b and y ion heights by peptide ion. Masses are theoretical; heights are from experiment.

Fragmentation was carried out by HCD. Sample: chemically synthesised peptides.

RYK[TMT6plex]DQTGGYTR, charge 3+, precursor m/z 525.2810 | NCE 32
175.12 27 y1
276.17 3 y2
339.22 3 b3²⁺
396.73 100 b4²⁺
460.76 5 b5²⁺
511.29 8 b6²⁺
553.27 6 y5
568.31 10 b8²⁺
627.84 6 y9²⁺
649.84 23 b9²⁺
654.32 6 y6
700.36 23 b10²⁺
709.37 56 y10²⁺
782.38 65 y7
897.41 5 y8

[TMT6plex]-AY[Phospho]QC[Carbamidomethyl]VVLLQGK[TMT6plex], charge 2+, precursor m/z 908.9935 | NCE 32
301.21 42 b1
376.28 47 y1
433.30 100 y2
544.24 23 b2
561.36 96 y3
672.30 29 b3
674.44 71 y4
787.52 85 y5
832.33 19 b4
886.59 45 y6
931.39 55 b5
985.66 20 y7
1030.46 85 b6
1143.55 59 b7
1145.69 19 y8
1256.63 43 b8
1273.75 14 y9
1384.69 22 b9
1516.78 12 y10

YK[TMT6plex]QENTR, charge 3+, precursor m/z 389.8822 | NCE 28
175.12 17 y1
261.17 12 b2²⁺
276.17 15 y2
324.16 5 y5²⁺
325.20 10 b3²⁺
390.21 79 y3
502.79 100 y6²⁺
519.25 48 y4
521.33 97 b2
647.31 68 y5

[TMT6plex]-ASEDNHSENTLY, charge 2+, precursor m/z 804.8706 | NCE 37
182.08 2 y1
295.17 2 y2
301.21 7 b1
388.24 4 b2
442.21 31 b6²⁺
485.73 33 b7²⁺
517.28 9 b3
550.25 20 b8²⁺
607.27 25 b9²⁺
632.31 66 b4
657.79 6 b10²⁺
714.33 1 b11²⁺
746.35 100 b5
883.41 18 b6
970.44 5 b7
1099.49 2 b8
1213.53 1 b9

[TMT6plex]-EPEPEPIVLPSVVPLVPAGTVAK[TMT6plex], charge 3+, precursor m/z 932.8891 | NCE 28
359.21 2 b1
376.28 5 y1
436.77 22 y7²⁺
447.31 12 y2
486.31 5 y8²⁺
546.38 4 y3
585.31 6 b3
591.38 22 y10²⁺
640.91 4 y11²⁺
647.43 2 y4
704.45 5 y5
775.49 2 y6
782.49 7 y14²⁺
811.40 18 b5
839.03 1 y15²⁺
872.54 100 y7
971.61 5 y8
1021.54 16 b7
1084.69 2 y9
1120.61 27 b8
1181.75 75 y10
1233.69 56 b9
1280.81 11 y11
1417.78 1 b11
1516.85 4 b12
1563.97 7 y14
1615.91 14 b13

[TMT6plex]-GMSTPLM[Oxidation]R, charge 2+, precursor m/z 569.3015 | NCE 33
175.12 100 y1
287.19 14 b1
418.23 16 b2
505.26 14 b3
532.29 9 y4
606.31 73 b4
633.34 3 y5
720.37 5 y6
816.45 48 b6
851.41 3 y7
963.48 10 b7